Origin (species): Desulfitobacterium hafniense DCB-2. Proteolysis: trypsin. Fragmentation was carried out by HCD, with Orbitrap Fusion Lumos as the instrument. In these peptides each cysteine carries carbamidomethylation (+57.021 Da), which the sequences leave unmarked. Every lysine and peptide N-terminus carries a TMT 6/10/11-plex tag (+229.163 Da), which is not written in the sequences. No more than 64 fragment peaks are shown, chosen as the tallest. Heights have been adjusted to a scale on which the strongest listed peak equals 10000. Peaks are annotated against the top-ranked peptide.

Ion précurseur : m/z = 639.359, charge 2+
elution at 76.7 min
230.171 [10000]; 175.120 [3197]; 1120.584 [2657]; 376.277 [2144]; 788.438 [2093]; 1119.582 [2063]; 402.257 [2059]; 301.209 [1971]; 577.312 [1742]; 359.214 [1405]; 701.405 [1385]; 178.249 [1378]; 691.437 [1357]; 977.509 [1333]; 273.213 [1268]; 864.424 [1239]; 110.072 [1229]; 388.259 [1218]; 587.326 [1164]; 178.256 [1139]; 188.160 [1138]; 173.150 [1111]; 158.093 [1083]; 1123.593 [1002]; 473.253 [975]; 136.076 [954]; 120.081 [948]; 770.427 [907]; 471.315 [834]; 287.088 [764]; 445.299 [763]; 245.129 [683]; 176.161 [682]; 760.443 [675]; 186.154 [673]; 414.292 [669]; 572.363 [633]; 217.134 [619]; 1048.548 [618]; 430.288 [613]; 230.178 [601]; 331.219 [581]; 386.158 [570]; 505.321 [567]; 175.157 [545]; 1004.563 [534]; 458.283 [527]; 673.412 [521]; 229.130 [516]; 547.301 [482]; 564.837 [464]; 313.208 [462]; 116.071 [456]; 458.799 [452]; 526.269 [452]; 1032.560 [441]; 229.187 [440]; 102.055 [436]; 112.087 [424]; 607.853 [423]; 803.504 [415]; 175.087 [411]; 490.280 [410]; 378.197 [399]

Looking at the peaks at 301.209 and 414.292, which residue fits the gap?
The observed gap, 113.083, agrees with the residue mass of leucine or isoleucine (L/I), 113.084.

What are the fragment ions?
175.120 (y1 +R) | 490.280 (y4 +PFA) | 577.312 (y5 +S) | 864.424 (y8 +GTE) | 977.509 (y9 +L) | 301.209 (b1 +A) | 414.292 (b2 +L) | 471.315 (b3 +G) | 572.363 (b4 +T) | 701.405 (b5 +E) | 788.438 (b6 +S) | 1032.560 (b8 +PF) | 158.093 (y1-NH3) | 229.130 (y2-NH3) | 473.253 (y4-NH3) | 770.427 (b6-H2O) | 273.213 (a1) | 673.412 (a5) | 760.443 (a6) | 1004.563 (a8) | 102.055 (Imm-E) | 112.087 (Imm-R-NH3) | 120.081 (Imm-F) | 230.171 (intact tag)

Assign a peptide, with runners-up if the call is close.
{"ALGTESPFAR": "99%"}